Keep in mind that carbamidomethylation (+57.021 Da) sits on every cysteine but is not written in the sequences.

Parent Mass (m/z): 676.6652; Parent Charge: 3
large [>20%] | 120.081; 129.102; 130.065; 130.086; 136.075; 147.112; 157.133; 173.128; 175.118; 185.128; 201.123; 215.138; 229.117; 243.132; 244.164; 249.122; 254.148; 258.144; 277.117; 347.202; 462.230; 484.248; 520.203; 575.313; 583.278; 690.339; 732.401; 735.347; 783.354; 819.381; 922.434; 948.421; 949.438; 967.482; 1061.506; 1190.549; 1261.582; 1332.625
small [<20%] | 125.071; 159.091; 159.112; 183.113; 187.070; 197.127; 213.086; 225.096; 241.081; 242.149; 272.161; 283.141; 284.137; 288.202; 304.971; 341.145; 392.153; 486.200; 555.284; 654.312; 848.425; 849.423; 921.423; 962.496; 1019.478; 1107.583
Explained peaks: a2 at 157.133, b2 at 185.128, internal SL at 201.123, y3 at 347.202, y5 at 575.313, y7 at 819.381, y1 at 175.118, y6 at 690.339, y8 at 948.421, b10 at 967.482, y4 at 462.230, y12 at 1332.625, y11 at 1261.582, y13++ at 735.347, internal DL at 229.117, y9 at 1061.506, y17++ at 922.434, internal SL-CO at 173.128, y10 at 1190.549, internal EL-CO at 215.138, b3-H2O at 254.148, internal EL at 243.132, y18-NH3++ at 949.438, a3 at 244.164, b10++ at 484.248, internal SL-H2O at 183.113, internal SH at 225.096, b3 at 272.161
ID: LASLSSHAAELEEDLDTAR (99%)
Calculated monoisotopic mass: 2026.9807 Da
Bond coverage: 14 of 18
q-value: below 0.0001
Protein match: Liprin-alpha 1 (Ppfia1, B8QI33)
Position in protein: 272-290
Organism: Mus musculus
Precursor neutral mass: 2026.974 Da
Order not shown by the fragments: L1-A2, L4-S6, T17-A18

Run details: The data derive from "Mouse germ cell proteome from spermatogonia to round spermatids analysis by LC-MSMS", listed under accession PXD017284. The sample was prepared from Mus musculus. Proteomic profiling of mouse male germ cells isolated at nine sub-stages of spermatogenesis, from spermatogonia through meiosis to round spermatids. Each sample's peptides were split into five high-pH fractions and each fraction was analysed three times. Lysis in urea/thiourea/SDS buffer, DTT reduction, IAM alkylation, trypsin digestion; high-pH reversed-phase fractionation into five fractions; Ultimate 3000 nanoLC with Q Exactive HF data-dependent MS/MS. The proteins had been digested by trypsin. Data were collected with HCD fragmentation on Q Exactive HF.